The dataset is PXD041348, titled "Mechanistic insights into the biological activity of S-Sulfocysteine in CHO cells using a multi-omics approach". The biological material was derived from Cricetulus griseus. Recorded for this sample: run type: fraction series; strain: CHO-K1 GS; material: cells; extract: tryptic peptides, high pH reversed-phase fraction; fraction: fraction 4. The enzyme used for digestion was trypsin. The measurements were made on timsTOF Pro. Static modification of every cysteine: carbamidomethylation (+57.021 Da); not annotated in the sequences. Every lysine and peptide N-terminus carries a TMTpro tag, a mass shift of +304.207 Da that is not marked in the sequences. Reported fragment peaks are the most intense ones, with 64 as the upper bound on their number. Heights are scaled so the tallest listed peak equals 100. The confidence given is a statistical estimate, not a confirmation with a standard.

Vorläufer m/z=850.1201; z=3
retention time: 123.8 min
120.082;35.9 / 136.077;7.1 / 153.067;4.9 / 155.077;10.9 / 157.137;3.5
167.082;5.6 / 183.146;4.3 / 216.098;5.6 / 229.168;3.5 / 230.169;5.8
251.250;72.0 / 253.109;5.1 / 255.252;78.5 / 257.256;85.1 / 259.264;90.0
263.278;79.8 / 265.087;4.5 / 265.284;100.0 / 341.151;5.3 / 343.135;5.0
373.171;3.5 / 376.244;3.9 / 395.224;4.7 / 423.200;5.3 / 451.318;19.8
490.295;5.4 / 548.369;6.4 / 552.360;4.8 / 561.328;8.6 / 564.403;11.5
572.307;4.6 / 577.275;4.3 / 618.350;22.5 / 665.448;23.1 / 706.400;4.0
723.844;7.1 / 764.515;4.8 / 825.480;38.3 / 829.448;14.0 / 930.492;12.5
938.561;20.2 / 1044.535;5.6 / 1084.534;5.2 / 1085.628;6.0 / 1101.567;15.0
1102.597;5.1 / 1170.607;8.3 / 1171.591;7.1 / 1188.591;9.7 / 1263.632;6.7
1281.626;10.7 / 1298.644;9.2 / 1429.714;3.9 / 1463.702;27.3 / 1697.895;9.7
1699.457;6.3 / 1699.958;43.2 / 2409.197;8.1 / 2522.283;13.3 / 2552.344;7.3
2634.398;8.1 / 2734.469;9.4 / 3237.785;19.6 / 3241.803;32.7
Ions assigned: y1 451.318, y2 564.403, y3 665.448, y4 825.480, y5 938.561, y6 1085.628, b2 490.295, b3 561.328, b4 618.350, b6 829.448, b7 930.492, b8 1044.535, b9 1101.567, b10 1188.591, b12 1463.702, b9-NH3 1084.534, b11-H2O 1298.644, int. QFF 423.200, immonium F 120.082
Ranked matches:
1) ANAGPNTNGSQFFICTIK	confident, 99%
PTMs: only the fixed ones
Monoisotopic mass: 2547.3401 Da
Mass error: -0.6 ppm
Protein: Peptidyl-prolyl cis-trans isomerase (Ppif, G3HHA7)
Position in protein: 142-159
Cleavage: one end was not made by the enzyme
Residues whose order the peaks leave open: A1-N2, P5-N6, Q11-F12